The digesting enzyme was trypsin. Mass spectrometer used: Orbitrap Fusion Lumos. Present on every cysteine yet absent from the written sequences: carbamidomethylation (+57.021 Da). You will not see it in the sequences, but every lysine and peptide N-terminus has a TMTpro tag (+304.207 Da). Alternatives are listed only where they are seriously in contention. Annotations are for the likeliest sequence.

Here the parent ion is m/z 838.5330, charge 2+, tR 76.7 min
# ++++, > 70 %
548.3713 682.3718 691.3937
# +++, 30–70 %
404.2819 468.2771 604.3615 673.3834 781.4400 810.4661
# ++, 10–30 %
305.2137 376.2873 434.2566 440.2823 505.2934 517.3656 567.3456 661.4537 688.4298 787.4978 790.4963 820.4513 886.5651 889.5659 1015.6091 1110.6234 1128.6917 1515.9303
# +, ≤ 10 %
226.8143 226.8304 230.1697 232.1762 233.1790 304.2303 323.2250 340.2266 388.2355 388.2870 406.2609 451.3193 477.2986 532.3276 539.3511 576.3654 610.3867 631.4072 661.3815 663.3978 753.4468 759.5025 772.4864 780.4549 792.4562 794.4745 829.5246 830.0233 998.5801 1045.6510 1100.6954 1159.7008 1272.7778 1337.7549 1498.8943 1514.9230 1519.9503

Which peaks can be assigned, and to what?
y_1 +K	451.3193
y_2 +P	548.3713
y_3 +L	661.4537
y_4 +E	790.4963
y_5 +V	889.5659
y_7 +GV	1045.6510
y_8 +N	1159.7008
y_9 +I	1272.7778
b_1 +V	404.2819
b_2 +I	517.3656
b_3 +N	631.4072
b_4 +G	688.4298
b_5 +V	787.4978
b_6 +V	886.5651
b_7 +E	1015.6091
b_8 +L	1128.6917
y_4-H2O	772.4864
b_7-NH3	998.5801
a_1	376.2873
a_5	759.5025
a_8	1100.6954
prec-H2O++	829.5246
prec-NH3++	830.0233
cleaved tag	305.2137

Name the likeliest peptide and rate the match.
VINGVVELPK
Conf.: 99%

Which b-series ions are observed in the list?
b1, b2, b3, b4, b5, b6, b7 and b8.